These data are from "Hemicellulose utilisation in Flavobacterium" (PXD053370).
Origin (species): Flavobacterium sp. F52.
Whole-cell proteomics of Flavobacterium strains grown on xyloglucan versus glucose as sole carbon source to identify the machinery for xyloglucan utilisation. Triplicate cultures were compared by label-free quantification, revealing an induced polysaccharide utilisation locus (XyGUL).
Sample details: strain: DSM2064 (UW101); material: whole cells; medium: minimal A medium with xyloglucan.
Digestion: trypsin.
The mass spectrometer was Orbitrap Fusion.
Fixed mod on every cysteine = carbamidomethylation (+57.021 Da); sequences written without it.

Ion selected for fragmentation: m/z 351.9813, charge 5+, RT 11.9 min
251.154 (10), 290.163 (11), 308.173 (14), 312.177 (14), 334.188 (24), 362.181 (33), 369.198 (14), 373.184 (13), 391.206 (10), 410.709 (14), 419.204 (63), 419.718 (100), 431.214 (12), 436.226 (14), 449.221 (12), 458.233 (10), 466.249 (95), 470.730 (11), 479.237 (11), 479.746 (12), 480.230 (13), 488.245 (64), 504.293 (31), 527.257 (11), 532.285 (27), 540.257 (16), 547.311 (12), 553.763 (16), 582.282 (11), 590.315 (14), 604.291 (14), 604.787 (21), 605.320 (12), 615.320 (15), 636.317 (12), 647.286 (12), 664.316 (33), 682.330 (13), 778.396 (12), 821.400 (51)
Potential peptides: {"QLHGLTMHSERPGHR": "99%"}
Modifications: none; Molecular formula: C73H118N28O21S; Precursor mass error: -2.6 ppm; Share of listed intensity explained: 65%; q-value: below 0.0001; Measured neutral mass: 1754.870 Da; Residues the ladder does not order: Q1-G4, S9-R11, H14-R15
Matched peaks:
y7^2: 419.718
y4: 466.249
y8^2: 488.245
b4-17: 419.204
y7-17: 821.400
b3-17: 362.181
b5-17: 532.285
y9^2: 553.763
y2: 312.177
y7-18^2: 410.709
b4: 436.226
y3: 369.198
y10^2: 604.291
LHG internal: 308.173
SER internal: 373.184
y5-17: 605.320
y4-17: 449.221
y8-18^2: 479.237
b7^2: 391.206